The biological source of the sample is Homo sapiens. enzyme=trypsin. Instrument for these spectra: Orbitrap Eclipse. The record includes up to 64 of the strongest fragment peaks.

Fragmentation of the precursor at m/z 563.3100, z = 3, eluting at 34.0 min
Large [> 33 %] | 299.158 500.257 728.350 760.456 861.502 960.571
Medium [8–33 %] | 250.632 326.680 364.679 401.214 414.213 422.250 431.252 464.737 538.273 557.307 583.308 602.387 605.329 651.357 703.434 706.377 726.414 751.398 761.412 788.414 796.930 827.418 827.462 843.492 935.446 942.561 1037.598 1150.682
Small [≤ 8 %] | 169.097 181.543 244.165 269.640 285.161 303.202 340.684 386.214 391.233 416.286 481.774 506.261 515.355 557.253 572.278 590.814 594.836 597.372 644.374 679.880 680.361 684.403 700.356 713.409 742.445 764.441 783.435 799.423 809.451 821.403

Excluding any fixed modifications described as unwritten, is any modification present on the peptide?
None.

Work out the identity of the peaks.
303.202 → y3
416.286 → y4
515.355 → y5
602.387 → y6
703.434 → y7
760.456 → y8
861.502 → y9
431.252 → y9^2+
960.571 → y10
594.836 → y12^2+
386.214 → b3
500.257 → b4
250.632 → b4^2+
299.158 → b5^2+
728.350 → b6
364.679 → b6^2+
827.418 → b7
414.213 → b7^2+
464.737 → b8^2+
742.445 → y8-18
843.492 → y9-18
422.250 → y9-18^2+
942.561 → y10-18
700.356 → a6
799.423 → a7
557.307 → parent-18^3+

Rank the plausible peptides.
RTQNPMVTGTSVLGVK
Estimated probability: 99%

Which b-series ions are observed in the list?
b3, b4, b5, b6, b7 and b8.

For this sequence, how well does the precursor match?
Compared with the calculated m/z (563.3102), the error amounts to -0.3 ppm.

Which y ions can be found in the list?
y3, y4, y5, y6, y7, y8, y9, y10 and y12.